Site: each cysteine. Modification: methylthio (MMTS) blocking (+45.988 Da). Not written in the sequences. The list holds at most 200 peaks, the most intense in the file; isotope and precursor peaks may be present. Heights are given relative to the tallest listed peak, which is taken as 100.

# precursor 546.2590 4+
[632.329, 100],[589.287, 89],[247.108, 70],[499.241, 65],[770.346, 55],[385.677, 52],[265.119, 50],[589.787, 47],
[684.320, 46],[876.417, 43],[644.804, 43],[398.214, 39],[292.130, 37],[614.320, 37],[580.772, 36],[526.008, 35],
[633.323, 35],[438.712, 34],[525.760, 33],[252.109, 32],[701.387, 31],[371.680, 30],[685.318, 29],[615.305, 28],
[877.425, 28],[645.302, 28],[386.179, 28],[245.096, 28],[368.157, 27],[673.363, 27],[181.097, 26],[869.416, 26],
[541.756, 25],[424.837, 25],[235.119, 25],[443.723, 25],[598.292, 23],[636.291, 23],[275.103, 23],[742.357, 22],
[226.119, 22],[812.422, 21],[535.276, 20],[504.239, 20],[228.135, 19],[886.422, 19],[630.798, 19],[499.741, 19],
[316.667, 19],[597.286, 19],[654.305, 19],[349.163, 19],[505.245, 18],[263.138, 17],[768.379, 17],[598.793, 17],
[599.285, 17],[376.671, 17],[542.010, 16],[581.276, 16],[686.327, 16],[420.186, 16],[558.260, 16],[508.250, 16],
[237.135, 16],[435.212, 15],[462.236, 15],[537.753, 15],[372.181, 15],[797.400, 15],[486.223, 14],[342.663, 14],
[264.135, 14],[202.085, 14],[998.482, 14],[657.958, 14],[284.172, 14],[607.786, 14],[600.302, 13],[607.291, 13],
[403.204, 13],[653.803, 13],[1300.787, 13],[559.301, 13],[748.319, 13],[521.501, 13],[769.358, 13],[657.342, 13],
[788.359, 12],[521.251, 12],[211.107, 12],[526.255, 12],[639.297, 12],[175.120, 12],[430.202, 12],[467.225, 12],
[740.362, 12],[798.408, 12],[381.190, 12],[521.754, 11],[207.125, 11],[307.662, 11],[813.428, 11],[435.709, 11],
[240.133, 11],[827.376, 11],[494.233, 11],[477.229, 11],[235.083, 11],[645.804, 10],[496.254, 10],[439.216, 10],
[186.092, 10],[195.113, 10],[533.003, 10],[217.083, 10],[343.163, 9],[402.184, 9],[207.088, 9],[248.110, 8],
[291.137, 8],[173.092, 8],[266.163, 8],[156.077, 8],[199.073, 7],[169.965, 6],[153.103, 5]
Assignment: EYKTEHVQYQPM[+15.9949]PHNHK
Confidence: 99%
Theoretical neutral mass: 2181.0062 Da
Error: +0.3 ppm
Bond coverage: 8 of 16
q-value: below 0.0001
Protein: L-glutamate gamma-semialdehyde dehydrogenase (LOC103514504, A0A3Q0J968)
Protein positions: 57-73
Measured neutral mass: 2181.007 Da
Order not shown by the fragments: E1-K3, T4-H6, V7-Q8, Y9-Q10, P11-M12, H16-K17
Ions assigned: y5 = 632.329, b8-H2O²⁺ = 499.241, b6-H2O = 770.346, b6-H2O²⁺ = 385.677, a2 = 265.119, y7 = 876.417, b10-H2O²⁺ = 644.804, y3 = 398.214, b9-H2O²⁺ = 580.772, y7²⁺ = 438.712, y5-NH3 = 615.305, y7 iso1 = 877.425, b10-H2O²⁺ iso1 = 645.302, b6-H2O²⁺ iso1 = 386.179, internal-TEH = 368.157, b7-H2O = 869.416, precursor-H2O⁴⁺ = 541.756, b2-H2O = 275.103, y7-CH4SO = 812.422, y4 = 535.276, b4-H2O = 504.239, b8-H2O²⁺ iso1 = 499.741, y5²⁺ = 316.667, b10²⁺ iso1 = 654.305, internal-PHN = 349.163, precursor-NH3⁴⁺ = 542.010, b9-H2O²⁺ iso1 = 581.276, internal-QYQ = 420.186, b8²⁺ = 508.250, b7-H2O²⁺ = 435.212, internal-PHNH = 486.223, y2 = 284.172, b3-H2O = 403.204, b10²⁺ = 653.803, b6 = 788.359, b3²⁺ = 211.107, y7-NH3²⁺ = 430.202, internal-TEHV = 467.225, y3-NH3 = 381.190, y7-CH4SO iso1 = 813.428, y8-NH3²⁺ = 494.233, b10-H2O²⁺ iso2 = 645.804, internal-KTEH = 496.254, y7²⁺ iso1 = 439.216, y2-H2O = 266.163

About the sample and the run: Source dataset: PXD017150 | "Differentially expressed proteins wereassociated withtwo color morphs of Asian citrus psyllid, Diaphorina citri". The sample was sourced from Diaphorina citri. The peptides result from digestion with trypsin. Data were collected on Q Exactive.